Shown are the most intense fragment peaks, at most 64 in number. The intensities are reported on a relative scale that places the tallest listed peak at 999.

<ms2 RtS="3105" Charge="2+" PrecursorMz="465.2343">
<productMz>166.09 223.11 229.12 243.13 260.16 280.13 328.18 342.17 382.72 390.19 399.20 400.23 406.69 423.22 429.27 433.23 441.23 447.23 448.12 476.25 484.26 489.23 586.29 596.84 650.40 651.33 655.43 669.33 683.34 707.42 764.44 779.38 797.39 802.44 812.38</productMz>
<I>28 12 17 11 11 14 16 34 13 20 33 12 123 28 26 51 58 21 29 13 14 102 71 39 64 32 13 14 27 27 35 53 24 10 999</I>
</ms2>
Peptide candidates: {"VPYEPPEV": "90%"}
Modifications: none
Mass error: -0.2 ppm
Intensity explained: 62%
Cleavages seen: 4 of 7
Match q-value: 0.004
Protein's organism: Homo sapiens
Neutral mass: 928.454 Da
Residues the ladder does not order: V1-E4
Ion assignments: y2-H2O at 229.12, y4-H2O at 423.22, y4 at 441.23, b4 at 489.23, b5 at 586.29, b6 at 683.34, b7 at 812.38
Likely also present: SPRLPVGGF [z=2] - y1 at 166.09, y2 at 223.11, y3 at 280.13, y5 at 476.25, b6 at 650.40, b7 at 707.42, b8 at 764.44

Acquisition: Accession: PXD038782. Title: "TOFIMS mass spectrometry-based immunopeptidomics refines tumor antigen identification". The specimen is from Homo sapiens. Sample details: extract: HLA ligand immunoaffinity purification; method: Orbitrap Fusion Lumos DDA. A protease was not used on the sample before the peptides were measured. The fragments were produced by CID.